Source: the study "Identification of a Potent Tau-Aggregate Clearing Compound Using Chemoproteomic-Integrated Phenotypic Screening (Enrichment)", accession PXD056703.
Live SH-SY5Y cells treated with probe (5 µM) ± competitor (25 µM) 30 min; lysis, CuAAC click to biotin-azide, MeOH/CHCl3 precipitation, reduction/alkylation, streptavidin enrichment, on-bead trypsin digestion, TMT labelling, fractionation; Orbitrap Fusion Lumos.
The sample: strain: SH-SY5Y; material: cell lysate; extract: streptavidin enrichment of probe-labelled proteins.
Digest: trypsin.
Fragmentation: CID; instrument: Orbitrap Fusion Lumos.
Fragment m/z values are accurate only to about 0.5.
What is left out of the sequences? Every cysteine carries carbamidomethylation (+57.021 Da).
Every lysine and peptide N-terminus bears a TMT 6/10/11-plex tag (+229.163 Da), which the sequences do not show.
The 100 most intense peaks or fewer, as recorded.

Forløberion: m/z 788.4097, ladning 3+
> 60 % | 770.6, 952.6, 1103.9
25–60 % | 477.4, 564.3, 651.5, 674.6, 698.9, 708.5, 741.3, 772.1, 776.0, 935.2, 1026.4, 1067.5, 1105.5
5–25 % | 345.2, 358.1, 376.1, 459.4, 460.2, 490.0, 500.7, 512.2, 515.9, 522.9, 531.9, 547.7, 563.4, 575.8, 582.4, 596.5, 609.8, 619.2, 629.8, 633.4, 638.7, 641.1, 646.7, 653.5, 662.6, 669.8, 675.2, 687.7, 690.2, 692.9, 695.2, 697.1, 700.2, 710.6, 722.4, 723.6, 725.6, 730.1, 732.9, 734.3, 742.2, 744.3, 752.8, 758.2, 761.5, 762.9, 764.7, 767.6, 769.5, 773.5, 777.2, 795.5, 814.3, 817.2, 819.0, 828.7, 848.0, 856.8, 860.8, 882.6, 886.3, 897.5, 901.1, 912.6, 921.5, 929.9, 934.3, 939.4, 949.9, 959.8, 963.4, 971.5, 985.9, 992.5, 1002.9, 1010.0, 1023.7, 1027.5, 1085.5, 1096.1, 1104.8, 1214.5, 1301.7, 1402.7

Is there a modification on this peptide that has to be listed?
Negative.

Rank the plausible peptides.
DDKGSTSSTSGSSGSSTK (99%)

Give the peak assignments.
345.2 = b1 | 376.1 = y1 | 459.4 = y2-H2O | 460.2 = b2 | 477.4 = y2 | 531.9 = b6++ | 564.3 = y3 or y10++ | 633.4 = y4-H2O | 651.5 = y4 or y12++ | 692.9 = y13-H2O++ | 708.5 = y5 | 741.3 = b11++ | 776.0 = b12-H2O++ | 795.5 = y6 | 828.7 = b13++ | 848.0 = b14-H2O++ | 856.8 = b14++ | 882.6 = y7 | 921.5 = y8-H2O | 939.4 = y8 | 952.6 = y16++ | 1010.0 = y17++ | 1026.4 = y9 | 1027.5 = y9 M+1 | 1214.5 = y11 | 1301.7 = y12 | 1402.7 = y13

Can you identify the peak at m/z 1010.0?
At m/z 1010.0 the ion is y17++, which denotes the last 17 residues (DKGSTSSTSGSSGSSTK), charge 2+.

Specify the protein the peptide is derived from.
SAFB-like transcription modulator (SLTM, Q9NWH9), residues 367 to 384.

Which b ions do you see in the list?
b1, b2, b6, b11, b13 and b14.

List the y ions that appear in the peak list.
y1, y2, y5, y6, y7, y8, y9, y11, y12, y13, y16 and y17.